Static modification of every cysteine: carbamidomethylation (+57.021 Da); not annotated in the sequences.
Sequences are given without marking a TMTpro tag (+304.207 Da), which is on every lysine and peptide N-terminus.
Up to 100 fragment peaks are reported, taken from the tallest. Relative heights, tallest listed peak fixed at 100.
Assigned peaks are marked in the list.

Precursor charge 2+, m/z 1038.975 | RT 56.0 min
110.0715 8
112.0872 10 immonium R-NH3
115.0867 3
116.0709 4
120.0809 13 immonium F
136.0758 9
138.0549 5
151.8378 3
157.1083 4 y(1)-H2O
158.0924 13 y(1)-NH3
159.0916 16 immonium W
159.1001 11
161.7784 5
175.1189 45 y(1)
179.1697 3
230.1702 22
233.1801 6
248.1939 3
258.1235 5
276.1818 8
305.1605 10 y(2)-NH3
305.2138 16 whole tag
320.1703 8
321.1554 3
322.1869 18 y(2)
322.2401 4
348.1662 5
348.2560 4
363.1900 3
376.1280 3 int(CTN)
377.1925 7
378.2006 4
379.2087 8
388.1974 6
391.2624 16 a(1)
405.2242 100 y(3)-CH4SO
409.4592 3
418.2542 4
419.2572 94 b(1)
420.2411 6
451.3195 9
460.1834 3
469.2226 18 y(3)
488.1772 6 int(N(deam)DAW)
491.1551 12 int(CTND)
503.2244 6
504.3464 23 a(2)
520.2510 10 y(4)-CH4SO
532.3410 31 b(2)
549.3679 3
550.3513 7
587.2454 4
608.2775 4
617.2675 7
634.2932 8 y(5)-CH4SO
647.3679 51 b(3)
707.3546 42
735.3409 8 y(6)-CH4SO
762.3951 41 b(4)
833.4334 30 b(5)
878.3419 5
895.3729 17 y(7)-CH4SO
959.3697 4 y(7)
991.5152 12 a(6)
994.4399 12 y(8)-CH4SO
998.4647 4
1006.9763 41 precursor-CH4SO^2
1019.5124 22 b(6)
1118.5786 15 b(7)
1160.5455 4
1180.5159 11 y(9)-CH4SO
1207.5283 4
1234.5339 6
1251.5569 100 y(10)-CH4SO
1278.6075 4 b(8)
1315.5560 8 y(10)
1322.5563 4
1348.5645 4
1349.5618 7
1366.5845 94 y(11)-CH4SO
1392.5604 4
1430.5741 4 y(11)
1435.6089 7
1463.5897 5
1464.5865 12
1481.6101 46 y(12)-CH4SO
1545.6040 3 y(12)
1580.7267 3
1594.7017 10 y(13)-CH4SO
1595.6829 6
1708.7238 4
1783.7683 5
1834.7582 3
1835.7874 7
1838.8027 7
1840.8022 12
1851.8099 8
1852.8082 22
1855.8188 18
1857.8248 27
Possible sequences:
1) NIN(deam)DAWVCTNDM(ox)FR - 0.99
Modifications: deamidation on N3 and oxidation on M12
Elemental formula: C82[13C]7H134N22[15N]2O29S2
Theoretical neutral mass: 2075.9366 Da
Share of listed intensity explained: 70%
Backbone bonds with an ion: 11 of 13
Protein: Nuclear transport factor 2 (NUTF2, P61970)
Observed mass: 2075.935 Da
Order not shown by the fragments: T9-D11

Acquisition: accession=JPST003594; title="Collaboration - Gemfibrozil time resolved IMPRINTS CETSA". Organism of origin: Homo sapiens. Time-resolved IMPRINTS-CETSA (thermal shift proteomics) study of PC3 prostate cancer cells treated with 1 mM gemfibrozil, to find proteins whose thermal stability changes over time after treatment. DMSO control and four treatment times (30 min, 2 h, 6 h, 12 h) in three biological replicates were TMT16-multiplexed per heating temperature and fractionated before LC-MS. Conditions of this sample: strain: PC3; fraction: 5. Enzyme: trypsin. Instrument and fragmentation method: Q Exactive, HCD.